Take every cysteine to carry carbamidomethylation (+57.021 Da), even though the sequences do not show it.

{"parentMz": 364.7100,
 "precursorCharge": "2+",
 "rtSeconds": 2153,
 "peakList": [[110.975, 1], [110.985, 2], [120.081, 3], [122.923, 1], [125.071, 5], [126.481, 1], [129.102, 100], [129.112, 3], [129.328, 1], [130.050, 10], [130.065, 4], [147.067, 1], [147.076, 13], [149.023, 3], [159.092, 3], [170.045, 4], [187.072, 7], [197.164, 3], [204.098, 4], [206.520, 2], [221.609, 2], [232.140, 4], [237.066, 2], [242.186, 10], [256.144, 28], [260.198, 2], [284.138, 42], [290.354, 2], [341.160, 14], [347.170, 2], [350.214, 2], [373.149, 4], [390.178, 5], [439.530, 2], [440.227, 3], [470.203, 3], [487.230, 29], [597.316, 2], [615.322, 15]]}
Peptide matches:
- LKPWGQ, 90%
Theoretical neutral mass: 727.4017 Da
Precursor mass error: +5.1 ppm
Share of listed intensity explained: 34%
Bonds covered: 5 of 5
Source protein: Nucleolar and spindle-associated protein 1 (NUSAP1, Q9BXS6)
Residues: 377-382
Taxon: Homo sapiens
Measured neutral mass: 727.405 Da
Fragment ions: {"y4": 487.23, "y5": 615.32, "int(PWG)": 341.16, "y1": 147.08, "y1-NH3": 130.05, "b2": 242.19, "y2-NH3": 187.07, "y3": 390.18, "y2": 204.10, "y3-NH3": 373.15, "imm. W": 159.09, "y4-NH3": 470.20}

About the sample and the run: Organism of origin: Homo sapiens. Peptides were fragmented with HCD.